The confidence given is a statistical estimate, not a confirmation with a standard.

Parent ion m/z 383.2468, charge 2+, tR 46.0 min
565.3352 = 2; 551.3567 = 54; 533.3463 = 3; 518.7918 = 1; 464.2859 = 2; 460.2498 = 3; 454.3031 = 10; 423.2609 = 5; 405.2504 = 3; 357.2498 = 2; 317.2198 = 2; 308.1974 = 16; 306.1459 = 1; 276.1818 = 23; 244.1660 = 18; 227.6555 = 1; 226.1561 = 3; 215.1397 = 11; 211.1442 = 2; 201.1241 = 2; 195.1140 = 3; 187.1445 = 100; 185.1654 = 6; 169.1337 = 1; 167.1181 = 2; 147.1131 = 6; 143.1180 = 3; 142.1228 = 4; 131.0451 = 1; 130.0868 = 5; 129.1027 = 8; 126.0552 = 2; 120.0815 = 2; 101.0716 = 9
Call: TIPPLPK (very strong)
Modifications: none | Share of listed intensity explained: 84% | Cleavages seen: 5 of 6 | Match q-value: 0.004 | Stretches of unproven order: T1-I2
Peak annotations: 129.1027 y1-H2O+, 130.0868 y1-NH3+, 147.1131 y1+, 167.1181 internal PP-CO, 187.1445 a2+, 195.1140 internal PP, 211.1442 internal IP, 215.1397 b2+, 226.1561 y2-H2O+, 227.6555 y4++, 244.1660 y2+, 276.1818 y5++, 308.1974 internal IPP, 357.2498 y3+, 405.2504 internal PPLP, 454.3031 y4+, 551.3567 y5+

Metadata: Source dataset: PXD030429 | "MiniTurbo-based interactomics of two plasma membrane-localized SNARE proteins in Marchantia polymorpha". Sample source (organism): Marchantia polymorpha. Proteins were cut into peptides with trypsin. Spectra from Q Exactive, fragmentation method HCD.